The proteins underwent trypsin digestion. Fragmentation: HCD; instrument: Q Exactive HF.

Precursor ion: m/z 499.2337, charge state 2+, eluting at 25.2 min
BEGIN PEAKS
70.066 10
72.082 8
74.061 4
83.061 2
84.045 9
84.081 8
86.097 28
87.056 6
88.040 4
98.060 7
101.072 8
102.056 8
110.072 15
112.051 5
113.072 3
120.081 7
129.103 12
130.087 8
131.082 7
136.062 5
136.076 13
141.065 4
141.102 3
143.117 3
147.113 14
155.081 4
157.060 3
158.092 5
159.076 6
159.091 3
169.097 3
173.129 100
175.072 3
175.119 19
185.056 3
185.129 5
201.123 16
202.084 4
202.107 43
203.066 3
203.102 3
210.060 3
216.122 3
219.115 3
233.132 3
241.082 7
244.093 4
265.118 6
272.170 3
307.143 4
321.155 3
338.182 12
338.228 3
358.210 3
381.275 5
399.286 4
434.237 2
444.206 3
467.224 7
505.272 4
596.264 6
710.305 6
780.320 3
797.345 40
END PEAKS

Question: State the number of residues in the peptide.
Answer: Residues: 8.

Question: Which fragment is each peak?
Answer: 175.12 [y1]; 338.18 [y2]; 467.22 [y3]; 596.26 [y4]; 710.31 [y5]; 797.35 [y6]; 201.12 [b2]; 158.09 [y1-NH3]; 321.16 [y2-NH3]; 780.32 [y6-NH3]; 173.13 [a2]; 202.08 [int SN]; 244.09 [int NE]; 444.21 [int LSNE]; 84.05 [Imm-E-H2O]; 86.10 [Imm-L/I]; 87.06 [Imm-N]; 102.06 [Imm-E]; 136.08 [Imm-Y]

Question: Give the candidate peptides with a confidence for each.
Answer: SLSNEEYR (confidence 99%)

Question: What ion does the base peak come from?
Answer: Peak at m/z 173.129, assigned a2: the first 2 residues (SL), charge 1+, minus CO.

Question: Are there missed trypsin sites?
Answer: No missed sites.

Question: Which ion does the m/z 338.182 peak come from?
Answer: The annotation at m/z 338.182 is y2, which stands for the last 2 residues (YR), charge 1+.